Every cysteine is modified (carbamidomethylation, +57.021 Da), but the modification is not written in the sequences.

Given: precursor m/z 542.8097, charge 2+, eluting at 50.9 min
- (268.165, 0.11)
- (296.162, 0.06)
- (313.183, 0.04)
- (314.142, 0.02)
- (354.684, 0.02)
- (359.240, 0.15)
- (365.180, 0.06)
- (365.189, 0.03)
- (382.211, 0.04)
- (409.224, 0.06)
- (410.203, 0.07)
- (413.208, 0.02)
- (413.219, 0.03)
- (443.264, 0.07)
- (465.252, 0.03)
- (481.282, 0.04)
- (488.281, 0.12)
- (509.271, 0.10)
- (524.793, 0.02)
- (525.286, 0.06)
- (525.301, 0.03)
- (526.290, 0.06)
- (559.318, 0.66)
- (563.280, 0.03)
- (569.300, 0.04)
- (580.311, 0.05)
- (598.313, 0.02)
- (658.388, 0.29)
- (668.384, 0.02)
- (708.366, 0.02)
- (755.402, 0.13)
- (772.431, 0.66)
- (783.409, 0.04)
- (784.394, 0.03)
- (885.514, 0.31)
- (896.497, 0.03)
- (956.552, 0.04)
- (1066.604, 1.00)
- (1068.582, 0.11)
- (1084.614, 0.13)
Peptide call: QAINVAEALR
Estimated confidence: very strong
Alternative assignments: none found
Mods: none; Calculated mass: 1083.6037 Da; Precursor mass error: +1.1 ppm; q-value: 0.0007; Observed mass: 1083.605 Da; Residues the ladder does not order: A8-R10
Fragment annotation: b3-NH3 at 296.162; b3 at 313.183; y3 at 359.240; b4-NH3 at 410.203; y8++ at 443.264; y4 at 488.281; b5-NH3 at 509.271; y5 at 559.318; b6-NH3 at 580.311; y6 at 658.388; b7-H2O at 708.366; y7-NH3 at 755.402; y7 at 772.431; y8 at 885.514; y9 at 956.552; parent at 1084.614

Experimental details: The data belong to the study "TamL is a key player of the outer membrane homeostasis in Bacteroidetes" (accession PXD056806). This sample is of Flavobacterium johnsoniae origin. Conditions of this sample: medium: CYE medium. The enzyme used for digestion was trypsin. Spectrometer: timsTOF Pro.